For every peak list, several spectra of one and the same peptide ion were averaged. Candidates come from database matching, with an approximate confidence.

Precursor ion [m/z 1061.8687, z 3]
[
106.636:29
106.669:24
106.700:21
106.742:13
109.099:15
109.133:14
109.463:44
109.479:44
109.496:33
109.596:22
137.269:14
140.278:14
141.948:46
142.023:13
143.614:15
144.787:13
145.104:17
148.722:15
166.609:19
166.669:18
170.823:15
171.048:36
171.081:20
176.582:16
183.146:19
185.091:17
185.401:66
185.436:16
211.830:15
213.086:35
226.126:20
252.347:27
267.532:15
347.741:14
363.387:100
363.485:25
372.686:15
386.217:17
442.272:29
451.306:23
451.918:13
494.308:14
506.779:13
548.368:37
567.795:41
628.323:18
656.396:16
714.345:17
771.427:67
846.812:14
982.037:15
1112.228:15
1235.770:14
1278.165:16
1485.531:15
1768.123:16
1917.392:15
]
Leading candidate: (+304.21)-HTIDPSSPDFQPIPSFEEC(+57.02)FPK(+304.21) [0.60]; else something else [0.40]
Assignments:
[
106.636:29 [?]
106.669:24 [?]
106.700:21 [?]
106.742:13 [?]
109.099:15 [?]
109.133:14 [?]
109.463:44 [?]
109.479:44 [?]
109.496:33 [?]
109.596:22 [?]
137.269:14 [?]
140.278:14 [?]
141.948:46 [?]
142.023:13 [?]
143.614:15 [?]
144.787:13 [?]
145.104:17 [?]
148.722:15 [?]
166.609:19 [?]
166.669:18 [?]
170.823:15 [?]
171.048:36 [?]
171.081:20 [?]
176.582:16 [?]
183.146:19 [?]
185.091:17 [?]
185.401:66 [?]
185.436:16 [?]
211.830:15 [?]
213.086:35 [?]
226.126:20 [?]
252.347:27 [?]
267.532:15 [?]
347.741:14 [?]
363.387:100 [?]
363.485:25 [?]
372.686:15 [?]
386.217:17 [b(4)++]
442.272:29 [b(1)+]
451.306:23 [?]
451.918:13 [?]
494.308:14 [?]
506.779:13 [?]
548.368:37 [y(2)+]
567.795:41 [?]
628.323:18 [?]
656.396:16 [b(3)+]
714.345:17 [y(9)-NH3++]
771.427:67 [b(4)+]
846.812:14 [?]
982.037:15 [?]
1112.228:15 [?]
1235.770:14 [?]
1278.165:16 [?]
1485.531:15 [?]
1768.123:16 [?]
1917.392:15 [?]
]

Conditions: The sample analysed here came from Arabidopsis thaliana. Fragmentation was done with HCD.